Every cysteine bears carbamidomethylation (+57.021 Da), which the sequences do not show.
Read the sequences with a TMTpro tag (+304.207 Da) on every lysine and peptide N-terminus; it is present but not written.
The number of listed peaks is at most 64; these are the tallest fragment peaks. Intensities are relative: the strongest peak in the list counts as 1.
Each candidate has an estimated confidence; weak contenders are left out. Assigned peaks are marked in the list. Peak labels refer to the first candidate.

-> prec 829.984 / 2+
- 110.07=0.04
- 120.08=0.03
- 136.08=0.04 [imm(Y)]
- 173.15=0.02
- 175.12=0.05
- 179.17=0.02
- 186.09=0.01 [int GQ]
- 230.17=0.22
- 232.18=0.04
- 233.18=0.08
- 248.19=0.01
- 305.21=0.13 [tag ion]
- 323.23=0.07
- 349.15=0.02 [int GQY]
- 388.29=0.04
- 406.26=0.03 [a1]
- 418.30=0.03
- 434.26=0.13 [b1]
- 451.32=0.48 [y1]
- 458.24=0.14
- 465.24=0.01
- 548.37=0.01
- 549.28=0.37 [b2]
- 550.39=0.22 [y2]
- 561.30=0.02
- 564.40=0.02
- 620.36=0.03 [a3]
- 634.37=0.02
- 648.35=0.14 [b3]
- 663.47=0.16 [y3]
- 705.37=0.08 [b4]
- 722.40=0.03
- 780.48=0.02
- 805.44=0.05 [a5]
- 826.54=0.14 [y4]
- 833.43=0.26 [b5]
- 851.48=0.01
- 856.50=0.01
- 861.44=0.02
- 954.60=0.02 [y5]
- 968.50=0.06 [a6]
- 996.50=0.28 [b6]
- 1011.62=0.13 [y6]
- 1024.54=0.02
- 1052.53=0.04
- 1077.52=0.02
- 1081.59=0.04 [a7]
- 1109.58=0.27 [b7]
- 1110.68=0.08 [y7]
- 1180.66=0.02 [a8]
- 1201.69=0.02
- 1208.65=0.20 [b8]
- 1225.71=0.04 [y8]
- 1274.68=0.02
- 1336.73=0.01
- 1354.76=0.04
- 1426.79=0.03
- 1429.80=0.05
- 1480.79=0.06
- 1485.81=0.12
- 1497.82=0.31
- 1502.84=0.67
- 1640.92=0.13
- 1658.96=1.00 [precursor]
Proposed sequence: EDVGQYLVK [very strong]
Elemental formula: C63[13C]14H125N13[15N]4O22 | Explained intensity: 64% | Cleavages seen: 8 of 8

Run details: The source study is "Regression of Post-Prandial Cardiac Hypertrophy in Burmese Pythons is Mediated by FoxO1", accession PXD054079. The sample was taken from Python bivittatus. The sample: material: heart ventricle tissue; mixed: pooled feeding timepoints (TMT multiplex). The proteins underwent trypsin digestion. Acquisition was done on Q Exactive HF-X. Where isotope peaks gave a fragment's charge, it was converted to its singly charged m/z.